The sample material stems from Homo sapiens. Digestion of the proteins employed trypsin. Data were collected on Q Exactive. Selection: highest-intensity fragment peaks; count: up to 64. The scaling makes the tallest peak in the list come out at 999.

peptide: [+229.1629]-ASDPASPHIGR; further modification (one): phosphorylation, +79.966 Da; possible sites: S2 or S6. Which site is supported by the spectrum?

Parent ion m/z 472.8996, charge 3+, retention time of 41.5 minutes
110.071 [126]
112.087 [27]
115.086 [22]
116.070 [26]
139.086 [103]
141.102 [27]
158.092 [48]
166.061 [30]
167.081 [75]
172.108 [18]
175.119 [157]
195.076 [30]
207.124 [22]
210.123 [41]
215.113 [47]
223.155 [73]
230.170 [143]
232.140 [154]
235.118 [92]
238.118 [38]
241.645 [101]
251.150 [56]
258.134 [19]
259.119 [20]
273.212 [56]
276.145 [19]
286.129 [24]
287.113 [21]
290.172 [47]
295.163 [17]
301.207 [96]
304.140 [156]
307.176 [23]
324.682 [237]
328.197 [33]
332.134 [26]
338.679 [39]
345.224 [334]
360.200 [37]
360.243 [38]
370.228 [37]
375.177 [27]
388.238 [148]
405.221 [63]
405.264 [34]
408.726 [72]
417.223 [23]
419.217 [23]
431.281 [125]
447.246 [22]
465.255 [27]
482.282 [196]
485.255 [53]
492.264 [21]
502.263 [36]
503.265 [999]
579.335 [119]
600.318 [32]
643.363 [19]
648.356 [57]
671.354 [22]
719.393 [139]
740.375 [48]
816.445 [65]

Localization to S6 is in line with b2 at 388.238, b3 at 503.265 and b4 at 600.318; localization to S2 is not. The answer is S6, corresponding to [+229.1629]-ASDPAS[+79.9663]PHIGR.

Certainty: firm, 99%
Fragment assignments: y1 +R (175.119); y2 +G (232.140); y3 +I (345.224); y4 +H (482.282); y4^2 (241.645); y5 +P (579.335); y5^2 (290.172); b1 +[+229.1629]-A (301.207); b2 +S (388.238); b3 +D (503.265); b4 +P (600.318); b5 +A (671.354); y1-17 (158.092); y2-17 (215.113); y3-17 (328.197); y4-17 (465.255); y6-98 (648.356); y6-98^2 (324.682); y7-98 (719.393); y7-98^2 (360.200); y8-98 (816.445); y8-98^2 (408.726); b2-18 (370.228); b3-18 (485.255); b6-98 (740.375); a1 (273.212); a2 (360.243); a5 (643.363); internal PH-28 (207.124); internal HI-28 (223.155); internal PH (235.118); internal HI (251.150); internal PHIG (405.221); immonium H (110.071); immonium R-17 (112.087); whole tag (230.170)